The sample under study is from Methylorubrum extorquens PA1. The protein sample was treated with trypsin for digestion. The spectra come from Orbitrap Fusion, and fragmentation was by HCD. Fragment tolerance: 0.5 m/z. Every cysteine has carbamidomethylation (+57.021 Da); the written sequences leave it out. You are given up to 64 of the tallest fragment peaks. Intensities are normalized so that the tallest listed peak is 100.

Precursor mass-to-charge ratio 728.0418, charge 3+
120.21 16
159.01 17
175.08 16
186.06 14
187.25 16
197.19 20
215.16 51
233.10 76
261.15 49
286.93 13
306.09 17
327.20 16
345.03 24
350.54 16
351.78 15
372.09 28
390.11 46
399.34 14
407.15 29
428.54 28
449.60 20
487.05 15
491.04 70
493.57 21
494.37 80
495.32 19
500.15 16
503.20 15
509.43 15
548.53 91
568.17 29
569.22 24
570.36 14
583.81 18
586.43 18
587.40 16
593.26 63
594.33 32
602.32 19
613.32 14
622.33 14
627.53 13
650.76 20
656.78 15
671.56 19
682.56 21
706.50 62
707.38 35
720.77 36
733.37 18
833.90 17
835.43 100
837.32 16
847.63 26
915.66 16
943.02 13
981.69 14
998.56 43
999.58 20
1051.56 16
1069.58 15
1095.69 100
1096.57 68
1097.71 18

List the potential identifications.
LTASNVIDTTAPYELVSTMR
Probability correct: 0.99

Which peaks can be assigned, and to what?
- 175.08: y_1
- 187.25: a_2 or b_4^2
- 197.19: b_2-18
- 215.16: b_2
- 306.09: y_2
- 407.15: y_3
- 494.37: y_4
- 495.32: y_4 13C
- 548.53: y_9^2
- 583.81: y_10^2 or b_12-18^2
- 586.43: b_6
- 593.26: y_5
- 594.33: y_5 13C
- 706.50: y_6
- 707.38: y_6 13C
- 835.43: y_7
- 915.66: b_9
- 998.56: y_8
- 999.58: y_8 13C
- 1069.58: b_11-18
- 1095.69: y_9
- 1096.57: y_9 13C

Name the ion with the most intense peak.
The ion at m/z 1095.69 is y_9, corresponding to the last 9 residues (PYELVSTMR), charge 1+.

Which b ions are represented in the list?
b2, b6 and b9.